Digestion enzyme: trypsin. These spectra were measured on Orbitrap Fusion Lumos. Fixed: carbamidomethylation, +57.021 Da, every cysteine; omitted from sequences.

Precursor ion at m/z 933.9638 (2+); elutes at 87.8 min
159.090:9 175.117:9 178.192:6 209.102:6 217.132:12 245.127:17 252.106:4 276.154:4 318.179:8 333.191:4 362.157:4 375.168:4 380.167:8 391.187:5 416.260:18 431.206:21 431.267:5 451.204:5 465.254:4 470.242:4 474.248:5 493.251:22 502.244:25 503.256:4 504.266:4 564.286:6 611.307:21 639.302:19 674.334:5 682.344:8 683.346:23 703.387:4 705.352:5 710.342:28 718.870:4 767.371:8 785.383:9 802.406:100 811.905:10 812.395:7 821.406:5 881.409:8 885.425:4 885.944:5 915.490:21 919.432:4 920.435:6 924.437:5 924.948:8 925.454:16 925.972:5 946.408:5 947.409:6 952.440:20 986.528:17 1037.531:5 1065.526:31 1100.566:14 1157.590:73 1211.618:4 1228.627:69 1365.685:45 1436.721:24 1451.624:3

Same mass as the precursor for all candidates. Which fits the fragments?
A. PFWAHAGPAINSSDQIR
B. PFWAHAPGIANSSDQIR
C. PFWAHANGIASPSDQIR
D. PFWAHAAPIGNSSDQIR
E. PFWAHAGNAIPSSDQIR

E, sequence PFWAHAGNAIPSSDQIR.

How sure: 99%
Explained peaks: 802.406: y7; 1157.590: y11; 1228.627: y12; 1365.685: y13; 1065.526: b10; 710.342: b6; 502.244: b4; 1436.721: y14; 683.346: y13^2; 611.307: a5; 431.206: b3; 915.490: y8; 952.440: b9; 639.302: b5; 416.260: y3; 986.528: y9; 245.127: b2; 925.454: p-17^2; 1100.566: y10; 217.132: a2; 811.905: y15^2; 159.090: imm(W); 175.117: y1; 785.383: y7-17; 682.344: a6; 380.167: internal-HAGN; 924.948: p-18^2; 881.409: b8; 767.371: b7; 209.102: internal-AH; 474.248: a4; 674.334: y13-18^2; 705.352: y6; 1037.531: a10; 718.870: y14^2